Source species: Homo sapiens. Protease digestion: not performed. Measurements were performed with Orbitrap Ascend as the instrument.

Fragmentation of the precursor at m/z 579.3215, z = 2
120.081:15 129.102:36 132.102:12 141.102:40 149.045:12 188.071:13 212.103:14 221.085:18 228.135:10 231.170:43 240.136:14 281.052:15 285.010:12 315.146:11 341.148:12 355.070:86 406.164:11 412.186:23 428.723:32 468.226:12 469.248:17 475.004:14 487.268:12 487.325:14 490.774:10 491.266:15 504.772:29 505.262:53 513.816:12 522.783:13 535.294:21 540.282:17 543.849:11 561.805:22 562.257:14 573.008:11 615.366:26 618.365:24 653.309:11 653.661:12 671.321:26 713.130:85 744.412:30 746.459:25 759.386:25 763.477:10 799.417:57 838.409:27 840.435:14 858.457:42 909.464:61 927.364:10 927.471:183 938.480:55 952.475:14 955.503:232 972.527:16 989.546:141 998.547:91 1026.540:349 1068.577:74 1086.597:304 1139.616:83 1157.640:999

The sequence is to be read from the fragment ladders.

The precursor is at m/z 579.3215, its charge is 2+, and its neutral mass is 1156.628 Da.

y series read C-terminus first; origin at water plus a proton (19.018):
y1 132.102: +113.084 = L/I
y2 231.170: +99.068 = V
y4 487.325: +256.155 = a gap consistent with K + Q
y5 618.365: +131.040 = M
y6 746.459: +128.094 = K
y8 989.546: +243.087 = a gap consistent with D + Q, or E + N, or G + W
y9 1086.597: +97.051 = P
Step from the final y ion to the whole peptide (MH+): 71.04 = A

b-ion series, N-terminus onward, starting at 1.007 (a proton):
b ion 412.186: +411.179 = residues not identified by this step
b ion 540.282: +128.096 = K
b ion 671.321: +131.039 = M
b ion 799.417: +128.096 = K
b ion 927.471: +128.054 = Q
b ion 1026.540: +99.069 = V
The gap from the last b ion to the whole peptide (MH+, less water) is 113.09, which corresponds to L/I

The steps fix AP[gap 243.087]KMKQVL, where a mass stands for residues that they leave open. Mass does not tell L from I, so L stands for either.

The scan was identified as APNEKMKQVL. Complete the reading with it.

NE weighs 243.086, for the gap of 243.087.
Peptide mass: 1156.627 Da (calculated).

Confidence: 0.99
Ions assigned: 1157.64: parent | 1026.54: b9 | 1086.60: y9 | 927.47: b8 | 989.55: y8 | 998.55: a9 | 1068.58: y9-H2O | 909.46: b8-H2O | 799.42: b7 | 505.26: b9-NH3++ | 231.17: y2 | 141.10: a2 | 504.77: b9-H2O++ | 671.32: b6 | 746.46: y6 | 618.37: y5 | 412.19: b4 | 535.29: y9-NH3++ | 540.28: b5 | 972.53: y8-NH3 | 212.10: internal PN | 487.33: y4 | 341.15: internal PNE | 132.10: y1 | 487.27: internal MKQV | 653.31: b6-H2O | 228.14: internal QV